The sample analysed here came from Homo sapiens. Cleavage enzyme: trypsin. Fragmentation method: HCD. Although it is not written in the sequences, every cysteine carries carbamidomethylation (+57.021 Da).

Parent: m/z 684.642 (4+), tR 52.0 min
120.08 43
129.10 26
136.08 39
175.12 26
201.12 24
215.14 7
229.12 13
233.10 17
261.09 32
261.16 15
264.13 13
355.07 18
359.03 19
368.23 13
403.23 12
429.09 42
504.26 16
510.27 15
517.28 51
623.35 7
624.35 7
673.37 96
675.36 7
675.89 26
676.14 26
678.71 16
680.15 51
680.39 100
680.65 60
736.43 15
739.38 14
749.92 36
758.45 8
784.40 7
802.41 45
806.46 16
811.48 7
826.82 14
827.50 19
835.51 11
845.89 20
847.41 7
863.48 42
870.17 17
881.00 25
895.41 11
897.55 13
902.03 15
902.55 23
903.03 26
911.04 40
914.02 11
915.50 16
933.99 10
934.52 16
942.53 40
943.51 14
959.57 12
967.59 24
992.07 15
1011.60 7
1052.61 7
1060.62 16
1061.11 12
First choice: QELRILVGTNLVRLSQLEGVNVER
Estimated probability: 99%
Also possible: n/a
Monoisotopic mass: 2734.5454 Da
Matched intensity: 58%
From protein: Vacuolar protein sorting-associated protein 35 (VPS35, Q96QK1)
Location: 214-237
Protein's organism: Homo sapiens
Assignments: 175.12 y(1) | 201.12 int. LS | 229.12 int. VE | 368.23 b(6)-H2O++ | 403.23 y(3) | 510.27 b(4)-NH3 | 517.28 y(4) | 623.35 b(5)-NH3 | 673.37 y(6) | 680.15 prec-H2O++++ | 680.39 prec-NH3++++ | 680.65 prec-NH3++++ iso1 | 736.43 b(6)-NH3 | 749.92 y(13)++ | 784.40 y(7)-H2O | 802.41 y(7) | 806.46 y(14)++ | 811.48 b(22)+++ | 826.82 y(22)+++ | 835.51 b(7)-NH3 | 863.48 y(15)++ | 902.03 b(16)-H2O++ | 911.04 b(16)++ | 914.02 y(16)++ | 915.50 y(8) | 933.99 y(17)-NH3++ | 942.53 y(17)++ | 967.59 b(17)++ | 992.07 y(18)++ | 1060.62 b(19)++